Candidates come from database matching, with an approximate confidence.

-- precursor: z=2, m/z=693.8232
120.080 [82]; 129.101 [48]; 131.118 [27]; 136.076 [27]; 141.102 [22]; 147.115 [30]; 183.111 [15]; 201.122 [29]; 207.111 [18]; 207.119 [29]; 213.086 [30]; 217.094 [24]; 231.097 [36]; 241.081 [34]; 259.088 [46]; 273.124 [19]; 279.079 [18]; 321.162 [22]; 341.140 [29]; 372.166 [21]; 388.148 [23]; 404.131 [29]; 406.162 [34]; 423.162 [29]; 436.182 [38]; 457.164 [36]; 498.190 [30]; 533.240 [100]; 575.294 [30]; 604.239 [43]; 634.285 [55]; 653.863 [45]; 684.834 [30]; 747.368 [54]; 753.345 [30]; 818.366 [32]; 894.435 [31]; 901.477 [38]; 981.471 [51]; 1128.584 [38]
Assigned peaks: 533.240 [y_4], 120.080 [immonium F], 634.285 [y_5], 747.368 [y_6], 981.471 [y_8], 129.101 [y_1-H2O], 259.088 [b_2], 436.182 [y_3], 231.097 [a_2], 241.081 [b_2-H2O], 406.162 [b_3], 894.435 [y_7], 147.115 [y_1], 213.086 [internal PD], 753.345 [b_6], 388.148 [b_3-H2O], 321.162 [y_2]
Rank 1: EEFSFLTPDC[Propionamide]K (highly likely)
Chemical formula: C62H91N13O21S
Share of listed intensity explained: 53%
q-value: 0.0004
Neutral mass: 1385.632 Da
Stretches of unproven order: none

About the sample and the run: Digestion protease: trypsin. Method used for fragmentation: HCD.